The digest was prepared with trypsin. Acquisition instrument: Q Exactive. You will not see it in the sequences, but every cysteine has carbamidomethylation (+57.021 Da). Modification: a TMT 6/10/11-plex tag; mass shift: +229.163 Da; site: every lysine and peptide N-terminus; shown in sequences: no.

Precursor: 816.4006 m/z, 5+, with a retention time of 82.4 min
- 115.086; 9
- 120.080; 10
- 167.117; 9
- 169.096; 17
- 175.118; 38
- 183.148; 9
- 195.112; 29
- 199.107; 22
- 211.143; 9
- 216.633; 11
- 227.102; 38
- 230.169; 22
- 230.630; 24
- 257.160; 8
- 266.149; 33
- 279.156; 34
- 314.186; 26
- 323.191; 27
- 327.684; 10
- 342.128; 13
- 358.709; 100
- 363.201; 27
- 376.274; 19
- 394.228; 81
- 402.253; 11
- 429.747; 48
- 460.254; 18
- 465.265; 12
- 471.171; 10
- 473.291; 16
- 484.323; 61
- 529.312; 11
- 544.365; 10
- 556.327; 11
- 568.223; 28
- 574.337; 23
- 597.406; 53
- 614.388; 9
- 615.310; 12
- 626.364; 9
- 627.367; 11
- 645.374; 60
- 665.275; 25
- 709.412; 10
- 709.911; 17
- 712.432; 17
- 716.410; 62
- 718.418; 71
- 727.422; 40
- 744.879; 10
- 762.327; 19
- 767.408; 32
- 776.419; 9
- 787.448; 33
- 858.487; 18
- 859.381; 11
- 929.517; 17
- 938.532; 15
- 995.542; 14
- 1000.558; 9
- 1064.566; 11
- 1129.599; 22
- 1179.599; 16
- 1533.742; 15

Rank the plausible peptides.
TAATAAAAAAEPPAPPPPPPPEEDPEQDS[Phospho]GPEDLPLVR
Match probability: 0.99
Alternative assignments: none

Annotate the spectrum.
175.118 y_1+ +R; 484.323 y_4+ +PLV; 597.406 y_5+ +L; 712.432 y_6+ +D; 938.532 y_8+ +PE; 995.542 y_9+ +G; 402.253 b_2+ +TA; 473.291 b_3+ +A; 574.337 b_4+ +T; 645.374 b_5+ +A; 716.410 b_6+ +A; 787.448 b_7+ +A; 858.487 b_8+ +A; 929.517 b_9+ +A; 1000.558 b_10+ +A; 1129.599 b_11+ +E; 257.160 y_2-NH3+; 1064.566 y_10-H3PO4+; 1179.599 y_11-H3PO4+; 1533.742 y_14-H3PO4+; 556.327 b_4-H2O+; 627.367 b_5-H2O+; 266.149 int. PPA; 342.128 int. EDP; 363.201 int. PPAP; 460.254 int. PPAPP; 471.171 int. PEED; 568.223 int. PPEED; 615.310 int. PPPPPE; 665.275 int. PPPEED; 230.169 tag ion

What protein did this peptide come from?
Retinoblastoma-associated protein (RB1, P06400), residues 9 to 46.

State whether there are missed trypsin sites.
Zero.

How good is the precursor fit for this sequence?
Referenced to the computed m/z of 816.3965, the error is +5.1 ppm.